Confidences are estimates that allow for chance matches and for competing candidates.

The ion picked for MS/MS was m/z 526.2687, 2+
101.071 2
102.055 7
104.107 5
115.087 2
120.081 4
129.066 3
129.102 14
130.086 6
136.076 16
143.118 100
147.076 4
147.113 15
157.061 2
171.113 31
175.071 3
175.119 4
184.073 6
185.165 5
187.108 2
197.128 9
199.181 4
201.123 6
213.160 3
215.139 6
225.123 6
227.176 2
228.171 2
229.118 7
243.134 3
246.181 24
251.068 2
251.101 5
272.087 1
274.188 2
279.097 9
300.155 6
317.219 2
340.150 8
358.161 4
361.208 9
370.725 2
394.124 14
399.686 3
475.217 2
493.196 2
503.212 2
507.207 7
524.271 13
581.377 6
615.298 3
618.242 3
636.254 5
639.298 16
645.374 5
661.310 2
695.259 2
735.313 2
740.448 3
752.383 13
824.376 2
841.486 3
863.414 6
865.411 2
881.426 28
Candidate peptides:
1) AVELDYDVK (near certain)
Mods: none
Theoretical neutral mass: 1050.5233 Da
Explained intensity: 77%
Bond coverage: 7 of 8
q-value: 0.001
Peptide ends: one end was not made by the enzyme
Explained peaks: 147.113 y1, 246.181 y2, 361.208 y3, 524.271 y4, 639.298 y5, 752.383 y6, 881.426 y7, 171.113 b2, 300.155 b3, 129.102 y1-H2O, 130.086 y1-NH3, 228.171 y2-H2O, 863.414 y7-H2O, 143.118 a2, 201.123 internal VE-CO, 215.139 internal EL-CO, 225.123 internal EL-H2O, 229.118 internal VE, 243.134 internal EL, 251.101 internal DY-CO, 279.097 internal DY, 340.150 internal ELD-H2O, 358.161 internal ELD, 394.124 internal DYD, 493.196 internal DYDV, 507.207 internal LDYD, 102.055 E immonium, 136.076 Y immonium

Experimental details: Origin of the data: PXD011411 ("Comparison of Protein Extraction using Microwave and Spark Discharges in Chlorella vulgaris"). The biological material was derived from Chlorella vulgaris. Pellets bead-homogenised in TRIS/NaCl/TCEP buffer with CHAPS rinse; acetone precipitation, TCEP reduction, iodoacetamide alkylation, trypsin digestion, C18 stage-tip desalting; nano-LC reversed-phase C18 245 min gradient on Q Exactive, DDA Top10 HCD, label-free. Recorded for this sample: material: whole cells; treatment: spark discharge; extract: pellet; time: directly processed. Digest: trypsin. Run on Q Exactive, fragmented with HCD.